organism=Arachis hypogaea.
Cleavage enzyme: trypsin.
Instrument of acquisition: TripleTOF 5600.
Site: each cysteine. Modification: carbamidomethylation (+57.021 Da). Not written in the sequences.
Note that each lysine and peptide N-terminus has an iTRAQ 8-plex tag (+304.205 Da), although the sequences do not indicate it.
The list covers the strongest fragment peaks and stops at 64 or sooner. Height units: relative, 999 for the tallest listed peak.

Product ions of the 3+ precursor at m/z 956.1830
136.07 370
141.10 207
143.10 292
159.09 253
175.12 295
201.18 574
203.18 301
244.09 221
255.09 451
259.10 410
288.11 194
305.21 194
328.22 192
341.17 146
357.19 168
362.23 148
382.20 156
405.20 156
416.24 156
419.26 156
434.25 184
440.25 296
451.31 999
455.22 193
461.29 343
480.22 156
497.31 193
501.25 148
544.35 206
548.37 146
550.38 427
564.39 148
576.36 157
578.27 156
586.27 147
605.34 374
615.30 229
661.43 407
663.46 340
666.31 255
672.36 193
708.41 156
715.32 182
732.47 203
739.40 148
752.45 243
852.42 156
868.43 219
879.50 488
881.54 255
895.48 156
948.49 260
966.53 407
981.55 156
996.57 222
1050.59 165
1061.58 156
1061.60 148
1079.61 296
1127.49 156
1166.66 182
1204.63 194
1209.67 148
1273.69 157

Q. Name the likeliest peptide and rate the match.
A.
1) GVTVAM[Oxidation]SLEEAYEAVDSMLVK: 99%

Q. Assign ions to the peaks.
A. 451.31 (y(1)), 879.50 (b(6)), 550.38 (y(2)), 661.43 (b(4)), 966.53 (b(7)), 136.07 (immonium Y), 461.29 (b(2)), 663.46 (y(3)), 1079.61 (b(8)), 948.49 (b(7)-H2O), 881.54 (y(5)), 996.57 (y(6)), 544.35 (b(3)-H2O), 1166.66 (y(8)), 1273.69 (b(10)-CH4SO), 362.23 (b(1)), 1061.60 (b(8)-H2O)

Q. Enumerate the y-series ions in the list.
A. y1, y2, y3, y5, y6 and y8.

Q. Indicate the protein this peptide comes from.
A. Phosphoribosylamine--glycine ligase (Ahy_A02g005670, A0A445E7J0), residues 246 to 266 (other genes whose proteins hold it: 1).

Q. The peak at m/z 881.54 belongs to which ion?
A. m/z 881.54 is labelled y(5), which refers to the last 5 residues (SMLVK), charge 1+.

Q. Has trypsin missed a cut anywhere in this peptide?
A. None.